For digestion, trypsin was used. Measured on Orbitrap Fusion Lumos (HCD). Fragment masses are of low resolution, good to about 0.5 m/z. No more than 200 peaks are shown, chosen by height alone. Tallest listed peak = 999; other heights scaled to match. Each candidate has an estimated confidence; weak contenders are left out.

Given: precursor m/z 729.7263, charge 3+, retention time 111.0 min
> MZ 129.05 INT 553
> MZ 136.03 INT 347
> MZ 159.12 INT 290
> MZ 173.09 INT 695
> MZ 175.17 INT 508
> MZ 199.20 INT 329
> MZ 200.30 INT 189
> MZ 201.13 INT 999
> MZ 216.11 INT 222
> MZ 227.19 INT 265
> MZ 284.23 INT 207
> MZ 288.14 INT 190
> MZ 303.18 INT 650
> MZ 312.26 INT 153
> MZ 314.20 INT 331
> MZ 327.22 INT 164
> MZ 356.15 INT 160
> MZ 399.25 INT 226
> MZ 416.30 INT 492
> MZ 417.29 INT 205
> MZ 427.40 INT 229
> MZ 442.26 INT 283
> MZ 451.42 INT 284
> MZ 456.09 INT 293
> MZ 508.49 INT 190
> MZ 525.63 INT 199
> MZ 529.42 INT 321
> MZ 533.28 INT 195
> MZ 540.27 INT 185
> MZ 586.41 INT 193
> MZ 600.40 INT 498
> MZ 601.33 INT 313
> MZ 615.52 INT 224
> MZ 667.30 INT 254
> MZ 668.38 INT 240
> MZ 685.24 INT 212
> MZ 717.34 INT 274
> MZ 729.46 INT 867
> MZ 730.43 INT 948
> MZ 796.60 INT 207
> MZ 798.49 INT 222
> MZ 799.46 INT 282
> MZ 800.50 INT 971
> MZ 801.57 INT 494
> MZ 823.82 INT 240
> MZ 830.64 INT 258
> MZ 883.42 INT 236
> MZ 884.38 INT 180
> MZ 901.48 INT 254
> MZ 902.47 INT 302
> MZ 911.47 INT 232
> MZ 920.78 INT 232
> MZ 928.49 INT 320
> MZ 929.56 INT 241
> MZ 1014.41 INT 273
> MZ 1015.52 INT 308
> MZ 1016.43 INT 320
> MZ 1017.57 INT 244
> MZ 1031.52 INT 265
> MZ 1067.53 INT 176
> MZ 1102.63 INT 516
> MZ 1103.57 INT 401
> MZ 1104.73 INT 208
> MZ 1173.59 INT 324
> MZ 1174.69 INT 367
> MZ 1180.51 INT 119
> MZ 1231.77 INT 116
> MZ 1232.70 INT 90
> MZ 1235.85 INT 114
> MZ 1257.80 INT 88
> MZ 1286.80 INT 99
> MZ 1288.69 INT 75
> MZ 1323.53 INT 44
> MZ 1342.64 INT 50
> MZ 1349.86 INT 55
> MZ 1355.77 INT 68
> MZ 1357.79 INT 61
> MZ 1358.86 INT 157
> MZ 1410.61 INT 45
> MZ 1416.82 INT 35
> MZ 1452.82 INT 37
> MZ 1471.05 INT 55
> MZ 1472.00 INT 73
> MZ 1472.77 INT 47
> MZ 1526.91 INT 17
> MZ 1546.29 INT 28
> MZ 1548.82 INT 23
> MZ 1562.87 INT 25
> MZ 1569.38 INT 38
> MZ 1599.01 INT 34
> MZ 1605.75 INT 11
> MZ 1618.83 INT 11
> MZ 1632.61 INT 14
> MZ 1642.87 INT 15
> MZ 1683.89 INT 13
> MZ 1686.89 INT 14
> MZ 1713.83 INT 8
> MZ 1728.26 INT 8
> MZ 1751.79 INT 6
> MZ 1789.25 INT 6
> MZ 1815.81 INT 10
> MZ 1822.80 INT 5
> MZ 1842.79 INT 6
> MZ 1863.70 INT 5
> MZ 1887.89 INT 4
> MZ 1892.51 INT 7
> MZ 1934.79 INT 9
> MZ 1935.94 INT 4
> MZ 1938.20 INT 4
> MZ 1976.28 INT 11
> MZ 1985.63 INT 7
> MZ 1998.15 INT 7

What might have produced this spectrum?
AESGASTILALASSQAEALLGAR (0.99)

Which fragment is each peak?
175.17,y1
303.18,y3
416.30,y4
529.42,y5
600.40,y6
800.50,y8
928.49,y9
1015.52,y10
1102.63,y11
1173.59,y12
1286.80,y13
1357.79,y14
1471.05,y15
201.13,b2
288.14,b3
717.34,b8
901.48,b10
451.42,b10^2
399.25,y4-17
911.47,y9-17
1452.82,y15-18
327.22,b4-18
883.42,b10-18
173.09,a2
801.57,y8 M+1
929.56,y9 M+1
1103.57,y11 M+1

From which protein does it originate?
Armadillo repeat containing, X-linked 4 (Armcx4, E9PWM3), residues 784 to 806.

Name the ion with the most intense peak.
The peak at m/z 201.13 is assigned to b2, which represents the first 2 residues (AE), charge 1+.